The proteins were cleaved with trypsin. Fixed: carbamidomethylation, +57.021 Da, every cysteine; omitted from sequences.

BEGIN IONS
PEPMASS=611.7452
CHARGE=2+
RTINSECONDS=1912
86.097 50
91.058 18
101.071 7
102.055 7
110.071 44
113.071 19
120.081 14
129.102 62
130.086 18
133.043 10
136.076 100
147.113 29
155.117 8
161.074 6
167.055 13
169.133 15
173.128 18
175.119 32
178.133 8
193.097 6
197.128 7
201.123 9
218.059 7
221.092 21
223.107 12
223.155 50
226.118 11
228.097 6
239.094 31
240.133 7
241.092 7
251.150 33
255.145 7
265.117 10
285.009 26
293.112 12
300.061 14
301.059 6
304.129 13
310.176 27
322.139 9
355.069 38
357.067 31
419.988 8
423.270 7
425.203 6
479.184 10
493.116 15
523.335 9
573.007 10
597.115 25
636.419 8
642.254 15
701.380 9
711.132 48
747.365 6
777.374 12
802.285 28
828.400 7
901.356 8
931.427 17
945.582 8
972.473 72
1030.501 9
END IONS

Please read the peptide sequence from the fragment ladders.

Neutral precursor mass: 1221.476 Da, from m/z 611.7452 at charge 2+.

y ions: C-terminus first, starting mass water plus a proton (19.018):
y1 147.113: +128.095 = K
y2 310.176: +163.063 = Y
y3 425.203: +115.027 = D
y5 642.254: +217.051 = possibly C(+57.02) + G
y6 802.285: +160.031 = C(+57.02)
y7 901.356: +99.071 = V
Final y -> MH+: 321.13 = a stretch that the mass alone does not identify

The b series is read from the N-terminus and starts from a proton (1.007):
b2 221.092: +220.085 = possibly G + Y
b3 322.139: +101.047 = T

These steps get as far as <gap 220.085>TVC<gap 217.051>DYK, leaving the gaps open.

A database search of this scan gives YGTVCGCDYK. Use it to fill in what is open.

220.085 = YG (calculated 220.085)
217.051 = GC[+57.0215] (calculated 217.052)
Calculated mass 1221.479 Da; observed 1221.476 Da.

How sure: secure
Identified fragments:
y1-H2O: 129.102
y1-NH3: 130.086
Imm-C(cam): 133.043
Imm-Y: 136.076
y1: 147.113
a2: 193.097
b2: 221.092
b3-H2O: 304.129
y2: 310.176
b3: 322.139
y3: 425.203
int(CGCD): 493.116
y5: 642.254
y6: 802.285
y7: 901.356